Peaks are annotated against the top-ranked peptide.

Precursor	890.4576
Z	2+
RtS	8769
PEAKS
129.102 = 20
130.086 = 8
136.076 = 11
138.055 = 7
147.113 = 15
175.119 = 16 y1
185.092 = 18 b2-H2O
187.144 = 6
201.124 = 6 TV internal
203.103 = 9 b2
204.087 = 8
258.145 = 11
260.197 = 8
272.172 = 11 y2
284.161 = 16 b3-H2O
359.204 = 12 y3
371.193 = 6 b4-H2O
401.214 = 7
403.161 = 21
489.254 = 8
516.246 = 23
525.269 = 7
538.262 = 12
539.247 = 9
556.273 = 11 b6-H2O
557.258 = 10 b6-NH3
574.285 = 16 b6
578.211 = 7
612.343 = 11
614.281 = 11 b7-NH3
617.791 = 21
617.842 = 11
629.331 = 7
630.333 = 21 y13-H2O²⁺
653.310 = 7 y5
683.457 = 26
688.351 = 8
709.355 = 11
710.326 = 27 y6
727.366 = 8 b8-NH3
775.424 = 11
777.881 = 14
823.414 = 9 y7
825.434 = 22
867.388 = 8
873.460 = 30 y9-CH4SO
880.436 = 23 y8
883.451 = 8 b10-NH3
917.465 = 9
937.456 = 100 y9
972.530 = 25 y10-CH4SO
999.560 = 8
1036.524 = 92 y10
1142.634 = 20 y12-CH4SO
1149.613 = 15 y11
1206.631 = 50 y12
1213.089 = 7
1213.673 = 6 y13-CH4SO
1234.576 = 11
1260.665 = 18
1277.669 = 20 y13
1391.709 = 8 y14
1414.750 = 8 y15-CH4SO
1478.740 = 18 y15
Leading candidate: TTVSNAGIVGGLGFM(+15.99)SPR
Estimated confidence: 0.99
PTMs: oxidation on M15
Formula: C76H126N22O25S
Monoisotopic mass: 1778.8985 Da
Share of listed intensity explained: 62%
From protein: Transcription elongation factor SPT5 (Spt5, Q9V460)
Taxon: Drosophila melanogaster

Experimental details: Derived from Drosophila melanogaster. Sample details: strain: S2R+; material: cells; genotype: control knockdown (lacZ dsRNA). Protease used: trypsin. Acquisition: HCD on Q Exactive Plus.